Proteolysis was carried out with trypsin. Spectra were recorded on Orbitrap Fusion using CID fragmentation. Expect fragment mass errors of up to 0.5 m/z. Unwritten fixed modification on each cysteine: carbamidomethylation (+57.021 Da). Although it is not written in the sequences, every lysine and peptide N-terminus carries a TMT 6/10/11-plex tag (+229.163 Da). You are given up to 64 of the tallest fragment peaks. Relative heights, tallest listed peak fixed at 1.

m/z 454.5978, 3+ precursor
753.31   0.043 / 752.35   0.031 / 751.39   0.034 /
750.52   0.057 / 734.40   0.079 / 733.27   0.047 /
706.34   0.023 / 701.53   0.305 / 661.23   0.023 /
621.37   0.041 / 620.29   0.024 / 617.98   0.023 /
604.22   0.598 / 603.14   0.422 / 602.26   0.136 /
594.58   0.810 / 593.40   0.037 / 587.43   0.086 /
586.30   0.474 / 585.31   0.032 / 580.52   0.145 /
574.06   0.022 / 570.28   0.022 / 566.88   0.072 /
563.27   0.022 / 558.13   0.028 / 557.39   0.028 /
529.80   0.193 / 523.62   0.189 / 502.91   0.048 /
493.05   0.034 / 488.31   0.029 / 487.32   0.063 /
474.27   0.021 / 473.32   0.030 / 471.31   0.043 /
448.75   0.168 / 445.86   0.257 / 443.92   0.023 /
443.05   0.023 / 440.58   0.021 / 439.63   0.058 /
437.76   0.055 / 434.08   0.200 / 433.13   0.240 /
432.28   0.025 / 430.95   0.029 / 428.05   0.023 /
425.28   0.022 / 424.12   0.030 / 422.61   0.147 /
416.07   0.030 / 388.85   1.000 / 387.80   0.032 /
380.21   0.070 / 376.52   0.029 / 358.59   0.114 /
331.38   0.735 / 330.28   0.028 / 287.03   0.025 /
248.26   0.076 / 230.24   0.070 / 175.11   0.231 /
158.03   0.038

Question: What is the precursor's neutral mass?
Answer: Taking the proton mass 1.00728 off the m/z and then multiplying by 3 gives 1360.772 Da.

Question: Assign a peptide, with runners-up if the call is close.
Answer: QLDDKER (firm, 98%)

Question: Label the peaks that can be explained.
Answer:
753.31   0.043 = unknown / 752.35   0.031 = unknown / 751.39   0.034 = unknown /
750.52   0.057 = unknown / 734.40   0.079 = unknown / 733.27   0.047 = unknown /
706.34   0.023 = unknown / 701.53   0.305 = b4 / 661.23   0.023 = unknown /
621.37   0.041 = unknown / 620.29   0.024 = unknown / 617.98   0.023 = unknown /
604.22   0.598 = unknown / 603.14   0.422 = unknown / 602.26   0.136 = unknown /
594.58   0.810 = b6 2+ / 593.40   0.037 = unknown / 587.43   0.086 = b3 isotope /
586.30   0.474 = b3 / 585.31   0.032 = unknown / 580.52   0.145 = unknown /
574.06   0.022 = unknown / 570.28   0.022 = unknown / 566.88   0.072 = unknown /
563.27   0.022 = unknown / 558.13   0.028 = unknown / 557.39   0.028 = unknown /
529.80   0.193 = b5 2+ / 523.62   0.189 = unknown / 502.91   0.048 = unknown /
493.05   0.034 = unknown / 488.31   0.029 = unknown / 487.32   0.063 = unknown /
474.27   0.021 = unknown / 473.32   0.030 = unknown / 471.31   0.043 = b2 /
448.75   0.168 = precursor-H2O 3+ / 445.86   0.257 = unknown / 443.92   0.023 = unknown /
443.05   0.023 = unknown / 440.58   0.021 = unknown / 439.63   0.058 = unknown /
437.76   0.055 = unknown / 434.08   0.200 = unknown / 433.13   0.240 = unknown /
432.28   0.025 = unknown / 430.95   0.029 = unknown / 428.05   0.023 = unknown /
425.28   0.022 = unknown / 424.12   0.030 = unknown / 422.61   0.147 = unknown /
416.07   0.030 = unknown / 388.85   1.000 = y4 2+ / 387.80   0.032 = unknown /
380.21   0.070 = unknown / 376.52   0.029 = unknown / 358.59   0.114 = unknown /
331.38   0.735 = y3 2+ / 330.28   0.028 = unknown / 287.03   0.025 = unknown /
248.26   0.076 = unknown / 230.24   0.070 = unknown / 175.11   0.231 = y1 /
158.03   0.038 = unknown

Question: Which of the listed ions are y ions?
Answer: y1, y3 and y4.

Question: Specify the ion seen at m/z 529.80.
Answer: The peak at m/z 529.80 is b5 2+: the first 5 residues (QLDDK), charge 2+.

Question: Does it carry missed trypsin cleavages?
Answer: 1, located after K5.

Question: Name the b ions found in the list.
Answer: b2, b3, b4, b5 and b6.